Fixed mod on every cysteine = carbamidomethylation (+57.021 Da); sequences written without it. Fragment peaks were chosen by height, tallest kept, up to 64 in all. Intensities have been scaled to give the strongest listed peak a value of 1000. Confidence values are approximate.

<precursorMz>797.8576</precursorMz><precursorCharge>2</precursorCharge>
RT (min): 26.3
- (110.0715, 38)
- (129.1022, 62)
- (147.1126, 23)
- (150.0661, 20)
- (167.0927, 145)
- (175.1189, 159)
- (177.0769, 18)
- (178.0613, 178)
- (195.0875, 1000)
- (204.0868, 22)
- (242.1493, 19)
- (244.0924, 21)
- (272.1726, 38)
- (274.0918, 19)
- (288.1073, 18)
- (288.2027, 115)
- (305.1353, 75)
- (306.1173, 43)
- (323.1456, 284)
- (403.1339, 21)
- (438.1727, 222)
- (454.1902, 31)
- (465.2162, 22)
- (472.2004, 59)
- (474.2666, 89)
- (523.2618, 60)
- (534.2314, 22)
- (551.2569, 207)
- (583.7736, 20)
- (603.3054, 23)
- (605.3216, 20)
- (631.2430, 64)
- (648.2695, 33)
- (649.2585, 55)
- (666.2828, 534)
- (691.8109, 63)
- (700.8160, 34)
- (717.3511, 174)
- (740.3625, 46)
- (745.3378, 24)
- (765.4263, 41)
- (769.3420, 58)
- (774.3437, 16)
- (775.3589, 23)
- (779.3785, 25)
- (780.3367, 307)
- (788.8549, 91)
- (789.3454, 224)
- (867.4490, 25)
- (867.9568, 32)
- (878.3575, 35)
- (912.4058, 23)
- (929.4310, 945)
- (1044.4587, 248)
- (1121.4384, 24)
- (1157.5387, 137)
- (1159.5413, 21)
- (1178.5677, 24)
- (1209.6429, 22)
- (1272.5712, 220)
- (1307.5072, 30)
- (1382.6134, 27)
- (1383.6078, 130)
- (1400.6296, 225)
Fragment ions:
imm H	110.0715
a2	167.0927
y1	175.1189
b2-H2O	177.0769
b2	195.0875
QD internal	244.0924
y2	288.2027
b3-H2O	305.1353
b3-NH3	306.1173
b3	323.1456
b4	438.1727
y8++	465.2162
QDLD internal	472.2004
y4	474.2666
a5	523.2618
b5-NH3	534.2314
b5	551.2569
y5	603.3054
b6-H2O	648.2695
b6-NH3	649.2585
b6	666.2828
y12-H2O++	691.8109
y12++	700.8160
y6	717.3511
y13++	769.3420
prec-H2O++	788.8549
prec-NH3++	789.3454
b8	878.3575
y8-NH3	912.4058
y8	929.4310
y9	1044.4587
b10	1121.4384
y10	1157.5387
y11	1272.5712
b12	1307.5072
y12-H2O	1382.6134
y12-NH3	1383.6078
y12	1400.6296
Proposed peptide: GHQDLDPDNEGELR
Estimated probability: 99%
Not ruled out: nothing close
Formula: C64H99N21O27; Precursor error: -0.8 ppm; Backbone bonds with an ion: 11 of 13; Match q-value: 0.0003; Protein: Zinc transporter ZIP10 (SLC39A10, Q9ULF5); Protein positions: 293-306; Residues the ladder does not order: P7-D8, G11-E12

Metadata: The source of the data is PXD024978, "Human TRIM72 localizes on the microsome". Origin (species): Homo sapiens. Streptactin affinity purification of 2xStrep-TRIM72 from HEK293T, Superose 6 SEC; microvesicle fraction lysed in SDS, FASP trypsin digest; nano-LC C18 Q Exactive top10 DDA; SEQUEST search of human UniProt. Sample details: strain: HEK293T; material: TRIM72-bound microvesicle fraction (size exclusion chromatography); genotype: overexpression of 2xStrep-tagged human TRIM72; time: 48 h after transfection; extract: streptactin affinity purification and size exclusion fraction, FASP digest. Digestion enzyme: trypsin. Instrument used: Q Exactive. Fragmentation used: HCD.